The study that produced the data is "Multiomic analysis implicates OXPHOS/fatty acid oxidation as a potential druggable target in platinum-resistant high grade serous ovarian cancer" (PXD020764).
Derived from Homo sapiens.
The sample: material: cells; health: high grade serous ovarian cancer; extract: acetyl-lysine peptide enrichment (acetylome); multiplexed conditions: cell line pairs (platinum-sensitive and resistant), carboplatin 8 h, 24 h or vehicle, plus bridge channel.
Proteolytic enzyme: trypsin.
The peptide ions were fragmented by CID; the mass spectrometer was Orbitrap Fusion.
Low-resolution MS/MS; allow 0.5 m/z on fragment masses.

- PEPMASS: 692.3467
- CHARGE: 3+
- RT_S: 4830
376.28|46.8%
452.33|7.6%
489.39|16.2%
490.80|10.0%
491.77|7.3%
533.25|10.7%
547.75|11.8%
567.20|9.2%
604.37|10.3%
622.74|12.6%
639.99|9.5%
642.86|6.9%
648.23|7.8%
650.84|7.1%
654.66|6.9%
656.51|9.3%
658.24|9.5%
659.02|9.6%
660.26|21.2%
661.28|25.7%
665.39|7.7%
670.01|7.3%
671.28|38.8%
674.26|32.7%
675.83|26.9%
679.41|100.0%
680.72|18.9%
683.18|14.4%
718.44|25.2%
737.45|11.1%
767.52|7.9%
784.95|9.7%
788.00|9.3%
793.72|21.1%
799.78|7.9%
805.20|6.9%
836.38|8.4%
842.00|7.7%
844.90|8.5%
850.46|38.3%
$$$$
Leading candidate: [+42.0106]-ALC[+57.0215]NGDSK[+42.0106]LENAGGDLK[+229.1629], probability 0.99
Calculated mass: 2074.0204 Da
Precursor error: -1.0 ppm
Bond coverage: 9 of 16
Taxon: Homo sapiens
Measured neutral mass: 2074.018 Da
Residues the ladder does not order: A1-C3, G5-S7, K8-E10, N11-A12
Ion assignments: 376.28 y1+ | 489.39 y2+ | 604.37 y3+ | 661.28 y4+ | 718.44 y5+ | 452.33 y7++ | 658.24 y10++ | 788.00 y13++ | 844.90 y14++ | 679.41 b12++ | 793.72 b15++ | 850.46 b16++ | 784.95 b15-H2O++